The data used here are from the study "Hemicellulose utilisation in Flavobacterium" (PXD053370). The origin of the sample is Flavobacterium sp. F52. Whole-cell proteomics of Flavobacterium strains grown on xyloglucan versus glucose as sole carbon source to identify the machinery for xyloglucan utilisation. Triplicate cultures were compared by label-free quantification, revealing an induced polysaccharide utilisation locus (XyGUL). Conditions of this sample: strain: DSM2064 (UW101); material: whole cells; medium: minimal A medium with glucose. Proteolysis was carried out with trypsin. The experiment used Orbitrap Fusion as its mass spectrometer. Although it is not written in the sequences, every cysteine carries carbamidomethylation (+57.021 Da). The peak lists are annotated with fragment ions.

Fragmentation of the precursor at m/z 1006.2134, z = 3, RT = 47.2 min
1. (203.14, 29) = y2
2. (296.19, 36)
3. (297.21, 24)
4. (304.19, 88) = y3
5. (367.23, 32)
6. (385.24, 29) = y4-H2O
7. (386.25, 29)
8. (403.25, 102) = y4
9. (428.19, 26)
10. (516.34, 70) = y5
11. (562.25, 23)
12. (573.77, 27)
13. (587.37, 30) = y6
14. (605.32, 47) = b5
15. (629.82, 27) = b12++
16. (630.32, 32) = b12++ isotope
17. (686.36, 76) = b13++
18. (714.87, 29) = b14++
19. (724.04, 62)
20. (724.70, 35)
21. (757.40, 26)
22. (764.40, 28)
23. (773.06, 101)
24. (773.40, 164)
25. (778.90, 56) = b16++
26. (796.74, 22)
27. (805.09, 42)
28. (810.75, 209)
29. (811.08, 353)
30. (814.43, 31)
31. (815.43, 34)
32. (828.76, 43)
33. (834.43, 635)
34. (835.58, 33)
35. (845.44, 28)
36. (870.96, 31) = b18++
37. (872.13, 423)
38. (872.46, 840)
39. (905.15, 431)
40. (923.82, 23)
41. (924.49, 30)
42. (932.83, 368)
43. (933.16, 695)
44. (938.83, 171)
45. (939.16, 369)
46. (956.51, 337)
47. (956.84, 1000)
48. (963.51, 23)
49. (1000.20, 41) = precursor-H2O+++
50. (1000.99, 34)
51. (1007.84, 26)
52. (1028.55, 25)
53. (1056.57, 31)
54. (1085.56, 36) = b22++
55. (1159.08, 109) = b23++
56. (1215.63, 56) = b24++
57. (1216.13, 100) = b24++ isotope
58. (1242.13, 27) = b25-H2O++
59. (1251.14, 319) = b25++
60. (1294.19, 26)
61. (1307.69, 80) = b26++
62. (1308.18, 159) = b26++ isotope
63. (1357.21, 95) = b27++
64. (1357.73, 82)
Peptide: EIFSKPDVDGGLIGGAALKADDFLAIVTAL
Probability: 0.45
Close rivals: EIFSKPDVDGGLIGGAALKADDFLAIVTAI (confidence 0.45)
Leucine and isoleucine cannot be told apart here.
Measured neutral mass: 3015.618 Da